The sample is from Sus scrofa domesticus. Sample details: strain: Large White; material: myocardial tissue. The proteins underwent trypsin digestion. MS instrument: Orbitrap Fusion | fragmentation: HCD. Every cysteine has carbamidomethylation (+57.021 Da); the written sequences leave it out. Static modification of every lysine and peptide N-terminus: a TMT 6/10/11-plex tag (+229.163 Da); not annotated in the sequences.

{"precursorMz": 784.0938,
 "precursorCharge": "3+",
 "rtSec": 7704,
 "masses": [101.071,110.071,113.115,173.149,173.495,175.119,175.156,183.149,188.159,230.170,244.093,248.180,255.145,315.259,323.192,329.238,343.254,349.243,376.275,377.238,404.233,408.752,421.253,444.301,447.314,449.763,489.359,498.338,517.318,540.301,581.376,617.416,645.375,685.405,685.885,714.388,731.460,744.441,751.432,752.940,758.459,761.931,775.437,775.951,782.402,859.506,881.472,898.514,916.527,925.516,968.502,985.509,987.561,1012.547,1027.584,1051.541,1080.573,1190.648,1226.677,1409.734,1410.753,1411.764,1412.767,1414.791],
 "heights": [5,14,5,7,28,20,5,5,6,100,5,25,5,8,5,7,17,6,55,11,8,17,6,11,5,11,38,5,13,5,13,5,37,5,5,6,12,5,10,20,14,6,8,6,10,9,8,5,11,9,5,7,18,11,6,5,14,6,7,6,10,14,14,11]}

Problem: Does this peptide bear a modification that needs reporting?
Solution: Yes - oxidation on M13.

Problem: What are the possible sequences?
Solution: {"SSIQITGALEDQM(+15.99)NQLK": "firm"}

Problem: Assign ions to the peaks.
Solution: tag ion = 230.170, y_1 = 376.275, y_2 = 489.359, b_4 = 645.375, b_8 = 987.561, b_5 = 758.459, b_3 = 517.318, y_4 = 731.460, b_7 = 916.527, b_6 = 859.506, b_2 = 404.233, y_3 = 617.416, b_7-H2O = 898.514, Q immonium = 101.071
Probable co-eluting peptide: LTISGTYDLK, charge 2, m/z 784.97; its peaks: b_2 = 444.301, y_6 = 925.516, y_7 = 1012.547, b_8 = 1080.573, y_9 = 1226.677